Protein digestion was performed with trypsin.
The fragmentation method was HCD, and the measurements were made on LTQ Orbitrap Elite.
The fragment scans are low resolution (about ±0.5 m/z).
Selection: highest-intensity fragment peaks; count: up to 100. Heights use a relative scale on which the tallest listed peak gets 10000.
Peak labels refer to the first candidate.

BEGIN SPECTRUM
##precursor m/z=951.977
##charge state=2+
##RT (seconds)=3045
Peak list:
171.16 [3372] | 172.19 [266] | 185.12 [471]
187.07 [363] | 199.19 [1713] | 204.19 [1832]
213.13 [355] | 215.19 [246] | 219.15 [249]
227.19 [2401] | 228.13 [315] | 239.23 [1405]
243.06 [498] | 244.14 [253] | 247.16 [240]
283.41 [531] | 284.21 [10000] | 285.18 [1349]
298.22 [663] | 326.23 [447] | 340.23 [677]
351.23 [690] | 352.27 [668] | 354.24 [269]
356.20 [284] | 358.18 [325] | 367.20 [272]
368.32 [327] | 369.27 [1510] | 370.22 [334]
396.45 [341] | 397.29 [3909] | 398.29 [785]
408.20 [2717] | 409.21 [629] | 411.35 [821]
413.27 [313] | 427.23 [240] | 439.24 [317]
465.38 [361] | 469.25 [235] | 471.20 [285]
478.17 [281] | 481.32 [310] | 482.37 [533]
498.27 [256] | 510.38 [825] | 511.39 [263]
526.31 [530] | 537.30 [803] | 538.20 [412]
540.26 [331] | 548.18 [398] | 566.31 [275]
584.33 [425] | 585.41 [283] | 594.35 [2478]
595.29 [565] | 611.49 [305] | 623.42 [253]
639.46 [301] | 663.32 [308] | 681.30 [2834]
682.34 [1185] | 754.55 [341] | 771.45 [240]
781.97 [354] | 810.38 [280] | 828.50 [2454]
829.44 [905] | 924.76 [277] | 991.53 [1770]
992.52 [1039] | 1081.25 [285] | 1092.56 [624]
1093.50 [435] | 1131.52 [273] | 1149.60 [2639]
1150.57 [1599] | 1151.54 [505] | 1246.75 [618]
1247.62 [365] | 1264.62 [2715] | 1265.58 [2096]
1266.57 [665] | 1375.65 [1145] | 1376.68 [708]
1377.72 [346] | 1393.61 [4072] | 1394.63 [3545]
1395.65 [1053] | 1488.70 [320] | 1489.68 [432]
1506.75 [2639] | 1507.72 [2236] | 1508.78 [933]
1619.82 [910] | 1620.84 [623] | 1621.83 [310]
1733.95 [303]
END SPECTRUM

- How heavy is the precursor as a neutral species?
  Evaluating 2 × (m/z − 1.00728) gives 1901.939 Da.

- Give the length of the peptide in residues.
  18 amino acid residues.

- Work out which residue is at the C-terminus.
  Lysine, symbol K.

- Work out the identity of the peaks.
  204.19 -> y2; 351.23 -> y3; 408.20 -> y4; 537.30 -> y5; 594.35 -> y6; 681.30 -> y7; 828.50 -> y8; 991.53 -> y9; 1092.56 -> y10; 1149.60 -> y11; 1264.62 -> y12; 1393.61 -> y13; 1506.75 -> y14; 1619.82 -> y15; 171.16 -> b2; 284.21 -> b3; 397.29 -> b4; 510.38 -> b5; 639.46 -> b6; 754.55 -> b7; 187.07 -> y2-NH3; 663.32 -> y7-H2O; 1131.52 -> y11-H2O; 1375.65 -> y13-H2O; 1488.70 -> y14-H2O; 1489.68 -> y14-NH3; 369.27 -> a4; 482.37 -> a5; 611.49 -> a6; 398.29 -> b4 isotope; 409.21 -> y4 isotope; 511.39 -> b5 isotope; 595.29 -> y6 isotope; 682.34 -> y7 isotope; 829.44 -> y8 isotope; 992.52 -> y9 isotope; 1093.50 -> y10 isotope; 1150.57 -> y11 isotope; 1265.58 -> y12 isotope; 1394.63 -> y13 isotope; 1507.72 -> y14 isotope; 1620.84 -> y15 isotope

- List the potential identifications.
  AVLLLEDGTYFSGEGFGK 0.99

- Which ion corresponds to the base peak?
  The identity of the m/z 284.21 peak is b3: the first 3 residues (AVL), charge 1+.

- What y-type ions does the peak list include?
  y2, y3, y4, y5, y6, y7, y8, y9, y10, y11, y12, y13, y14 and y15.

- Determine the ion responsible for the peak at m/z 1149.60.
  For m/z 1149.60, the assignment is y11: the last 11 residues (GTYFSGEGFGK), charge 1+.

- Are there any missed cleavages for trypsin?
  Missed sites: 0.